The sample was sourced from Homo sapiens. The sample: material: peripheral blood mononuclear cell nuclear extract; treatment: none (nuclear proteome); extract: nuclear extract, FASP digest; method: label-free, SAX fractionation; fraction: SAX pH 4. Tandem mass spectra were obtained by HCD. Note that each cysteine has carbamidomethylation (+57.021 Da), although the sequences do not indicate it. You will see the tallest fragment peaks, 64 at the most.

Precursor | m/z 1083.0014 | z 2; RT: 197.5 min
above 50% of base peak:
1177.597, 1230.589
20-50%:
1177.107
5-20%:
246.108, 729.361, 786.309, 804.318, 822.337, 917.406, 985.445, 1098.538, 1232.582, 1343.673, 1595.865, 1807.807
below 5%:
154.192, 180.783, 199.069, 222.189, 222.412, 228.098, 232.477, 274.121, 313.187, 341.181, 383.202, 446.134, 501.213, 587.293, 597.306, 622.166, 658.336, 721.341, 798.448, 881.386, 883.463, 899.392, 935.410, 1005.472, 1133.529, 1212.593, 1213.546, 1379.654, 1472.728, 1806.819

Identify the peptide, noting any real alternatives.
* SGTICSSELPGAFEAAGFHLN | high

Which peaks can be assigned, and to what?
228.098 -> b_3-H2O+; 246.108 -> b_3+; 274.121 -> internal-IC; 341.181 -> b_4-H2O+; 383.202 -> y_3+; 501.213 -> b_5-H2O+; 587.293 -> y_5+; 658.336 -> y_6+; 729.361 -> y_7+; 804.318 -> b_8-H2O+; 822.337 -> b_8+; 917.406 -> b_9-H2O+; 935.410 -> b_9+; 1005.472 -> y_9+; 1133.529 -> y_11+; 1212.593 -> y_12-H2O+; 1213.546 -> y_12-NH3+; 1230.589 -> y_12+; 1343.673 -> y_13+; 1472.728 -> y_14+; 1806.819 -> y_17+

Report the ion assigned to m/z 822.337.
That's b_8+ at m/z 822.337, in other words the first 8 residues (SGTICSSE), charge 1+.

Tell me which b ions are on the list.
b3, b8 and b9.

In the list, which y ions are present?
y3, y5, y6, y7, y9, y11, y12, y13, y14 and y17.